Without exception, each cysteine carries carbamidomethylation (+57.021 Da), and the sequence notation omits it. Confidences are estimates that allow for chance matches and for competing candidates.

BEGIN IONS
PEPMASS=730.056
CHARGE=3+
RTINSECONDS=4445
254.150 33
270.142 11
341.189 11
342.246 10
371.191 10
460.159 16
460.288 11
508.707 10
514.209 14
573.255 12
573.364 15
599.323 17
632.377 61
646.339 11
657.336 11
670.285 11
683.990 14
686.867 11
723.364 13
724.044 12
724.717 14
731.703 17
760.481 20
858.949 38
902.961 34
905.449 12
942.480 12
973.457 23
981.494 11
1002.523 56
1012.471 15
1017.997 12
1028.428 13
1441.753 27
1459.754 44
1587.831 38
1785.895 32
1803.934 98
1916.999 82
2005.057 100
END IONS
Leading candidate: ALSISENEIENEVKPFIQK
How sure: 0.90
PTMs: none
Calculated mass: 2187.1423 Da
Explained intensity: 47%
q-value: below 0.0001
Protein: Hypothetical lipoprotein (Fjoh_2219, A5FHS8)
Measured neutral mass: 2187.146 Da
Order not fixed by the main ion series: A1-L2, N7-V13, P15-K19
Interpreted peaks: 254.150 is b3-H2O+, 632.377 is y5+, 724.044 is precursor-H2O+++, 760.481 is y6+, 858.949 is y14++, 1002.523 is y17++, 1587.831 is y13+, 1785.895 is y15-H2O+, 1803.934 is y15+, 1916.999 is y16+

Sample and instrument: Sampled organism(s): Flavobacterium johnsoniae. Experimental condition: medium: CYE medium. Cleaved with trypsin. Instrument = timsTOF Pro.